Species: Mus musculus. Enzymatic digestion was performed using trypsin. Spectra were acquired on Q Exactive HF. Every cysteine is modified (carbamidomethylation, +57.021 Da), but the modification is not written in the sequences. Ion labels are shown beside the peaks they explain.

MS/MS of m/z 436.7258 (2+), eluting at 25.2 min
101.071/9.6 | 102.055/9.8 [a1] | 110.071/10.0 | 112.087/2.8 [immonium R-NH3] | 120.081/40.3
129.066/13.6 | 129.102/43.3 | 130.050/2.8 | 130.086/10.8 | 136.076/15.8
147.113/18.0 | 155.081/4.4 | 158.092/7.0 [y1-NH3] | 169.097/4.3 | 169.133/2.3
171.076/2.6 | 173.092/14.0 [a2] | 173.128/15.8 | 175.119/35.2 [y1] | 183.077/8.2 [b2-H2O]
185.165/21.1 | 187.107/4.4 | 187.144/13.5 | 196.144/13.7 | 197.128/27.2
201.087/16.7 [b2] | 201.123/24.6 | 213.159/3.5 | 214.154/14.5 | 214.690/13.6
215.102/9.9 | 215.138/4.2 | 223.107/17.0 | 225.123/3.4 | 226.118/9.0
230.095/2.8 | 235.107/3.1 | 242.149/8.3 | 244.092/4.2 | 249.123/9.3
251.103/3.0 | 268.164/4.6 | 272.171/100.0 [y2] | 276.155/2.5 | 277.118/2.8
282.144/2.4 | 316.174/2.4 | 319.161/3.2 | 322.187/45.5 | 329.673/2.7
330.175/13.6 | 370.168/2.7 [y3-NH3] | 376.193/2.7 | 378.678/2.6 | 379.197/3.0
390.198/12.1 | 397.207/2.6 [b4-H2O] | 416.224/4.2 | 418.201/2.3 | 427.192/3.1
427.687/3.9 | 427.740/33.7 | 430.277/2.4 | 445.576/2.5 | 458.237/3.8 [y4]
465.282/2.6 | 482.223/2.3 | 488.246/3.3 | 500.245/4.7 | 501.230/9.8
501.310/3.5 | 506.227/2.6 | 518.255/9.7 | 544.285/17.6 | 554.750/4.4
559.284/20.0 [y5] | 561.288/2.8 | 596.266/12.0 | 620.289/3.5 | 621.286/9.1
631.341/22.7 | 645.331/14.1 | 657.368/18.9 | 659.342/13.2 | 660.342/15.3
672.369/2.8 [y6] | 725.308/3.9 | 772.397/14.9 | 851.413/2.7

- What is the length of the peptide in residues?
  Number of residues: 8.

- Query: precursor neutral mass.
  Multiplying (m/z − 1.00728) by 2 gives a neutral mass of 871.437 Da.

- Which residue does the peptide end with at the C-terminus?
  That is arginine (R).

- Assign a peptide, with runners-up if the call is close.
  1) EAITADPR (firm)

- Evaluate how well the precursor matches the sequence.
  m/z calculated: 436.7272. Resulting error: -3.3 ppm.

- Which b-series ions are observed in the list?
  b2.